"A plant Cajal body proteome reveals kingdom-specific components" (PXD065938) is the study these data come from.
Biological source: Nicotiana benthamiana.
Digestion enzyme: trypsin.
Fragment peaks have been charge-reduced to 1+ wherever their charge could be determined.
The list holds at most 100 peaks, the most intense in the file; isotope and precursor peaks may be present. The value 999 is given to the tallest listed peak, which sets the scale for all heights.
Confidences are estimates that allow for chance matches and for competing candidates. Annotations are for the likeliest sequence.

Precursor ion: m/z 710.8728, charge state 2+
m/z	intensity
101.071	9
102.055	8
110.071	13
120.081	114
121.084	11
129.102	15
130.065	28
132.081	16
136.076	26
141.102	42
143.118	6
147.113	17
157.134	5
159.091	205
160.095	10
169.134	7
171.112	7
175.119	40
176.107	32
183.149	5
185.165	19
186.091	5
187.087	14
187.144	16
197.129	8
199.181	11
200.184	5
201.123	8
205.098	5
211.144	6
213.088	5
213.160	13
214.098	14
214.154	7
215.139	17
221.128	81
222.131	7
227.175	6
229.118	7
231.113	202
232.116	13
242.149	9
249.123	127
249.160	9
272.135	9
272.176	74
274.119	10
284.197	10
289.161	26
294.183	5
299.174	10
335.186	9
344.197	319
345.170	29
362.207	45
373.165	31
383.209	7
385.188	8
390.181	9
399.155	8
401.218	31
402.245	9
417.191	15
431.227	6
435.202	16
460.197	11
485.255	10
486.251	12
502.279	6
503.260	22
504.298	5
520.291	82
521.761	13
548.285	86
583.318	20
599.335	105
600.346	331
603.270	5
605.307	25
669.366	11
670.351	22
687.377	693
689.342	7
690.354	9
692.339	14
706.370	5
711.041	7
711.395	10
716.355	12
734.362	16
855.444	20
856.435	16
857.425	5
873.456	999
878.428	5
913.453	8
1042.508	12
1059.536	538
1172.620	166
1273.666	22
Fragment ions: 175.119 (y1 +R), 289.161 (y2 +N), 402.245 (y3 +I), 600.346 (y5 +PT), 687.377 (y6 +S), 873.456 (y7 +W), 1059.536 (y8 +W), 1172.620 (y9 +L), 1273.666 (y10 +T), 249.123 (b2 +FT), 362.207 (b3 +L), 548.285 (b4 +W), 734.362 (b5 +W), 272.135 (y2-17), 583.318 (y5-17), 669.366 (y6-18), 670.351 (y6-17), 335.186 (y6-18^2+), 855.444 (y7-18), 856.435 (y7-17), 1042.508 (y8-17), 521.761 (y8-17^2+), 231.113 (b2-18), 716.355 (b5-18), 221.128 (a2), 520.291 (a4), 706.370 (a5), 187.144 (internal TL-28), 197.129 (internal TL-18), 215.139 (internal TL), 274.119 (internal WS), 345.170 (internal WW-28), 373.165 (internal WW), 383.209 (internal TLW-18), 401.218 (internal TLW), 460.197 (internal WWS), 486.251 (internal LWW), 120.081 (immonium F), 159.091 (immonium W), 121.084 (immonium F isotope), 160.095 (immonium W isotope), 222.131 (a2 isotope), 232.116 (b2-18 isotope)
Best hit: FTLWWSPTINR [99%]
Calculated mass: 1419.7299 Da; Error: +0.8 ppm; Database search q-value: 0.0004; Observed mass: 1419.731 Da; Order not fixed by the main ion series: P7-T8